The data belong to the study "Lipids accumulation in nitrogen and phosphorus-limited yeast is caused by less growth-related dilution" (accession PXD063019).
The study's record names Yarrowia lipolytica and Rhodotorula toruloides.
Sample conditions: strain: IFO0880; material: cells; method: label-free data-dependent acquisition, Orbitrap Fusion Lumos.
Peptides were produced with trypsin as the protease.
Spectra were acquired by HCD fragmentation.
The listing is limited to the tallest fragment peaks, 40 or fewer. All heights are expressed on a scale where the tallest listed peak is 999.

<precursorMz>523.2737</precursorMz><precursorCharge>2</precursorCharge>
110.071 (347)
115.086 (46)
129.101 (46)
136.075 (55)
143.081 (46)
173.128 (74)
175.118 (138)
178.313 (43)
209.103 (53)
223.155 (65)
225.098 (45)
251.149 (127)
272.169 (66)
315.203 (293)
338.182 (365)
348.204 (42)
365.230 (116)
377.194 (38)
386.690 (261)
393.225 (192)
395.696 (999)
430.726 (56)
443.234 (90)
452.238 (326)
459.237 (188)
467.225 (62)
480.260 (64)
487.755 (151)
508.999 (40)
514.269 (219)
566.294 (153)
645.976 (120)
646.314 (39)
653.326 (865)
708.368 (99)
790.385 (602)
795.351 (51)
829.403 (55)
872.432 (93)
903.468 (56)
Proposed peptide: AAIHSVEYR
Probability correct: 0.99
PTMs: none; Elemental formula: C46H72N14O14; Calculated monoisotopic mass: 1044.5352 Da; Mass error: -2.3 ppm; Intensity explained: 81%; Bond coverage: 8 of 8; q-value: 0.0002; Neutral mass: 1044.533 Da; Termini: one end was not made by the enzyme; Order taken from the database: none
Assigned peaks: 110.071 = immonium H | 115.086 = a2+ | 136.075 = immonium Y | 143.081 = b2+ | 175.118 = y1+ | 223.155 = int. IH-CO | 225.098 = int. HS | 251.149 = int. IH | 338.182 = y2+ | 365.230 = a4+ | 386.690 = y6-H2O++ | 393.225 = b4+ | 395.696 = y6++ | 443.234 = y7-H2O++ | 452.238 = y7++ | 467.225 = y3+ | 480.260 = b5+ | 487.755 = y8++ | 514.269 = prec-H2O++ | 566.294 = y4+ | 653.326 = y5+ | 708.368 = b7+ | 790.385 = y6+ | 903.468 = y7+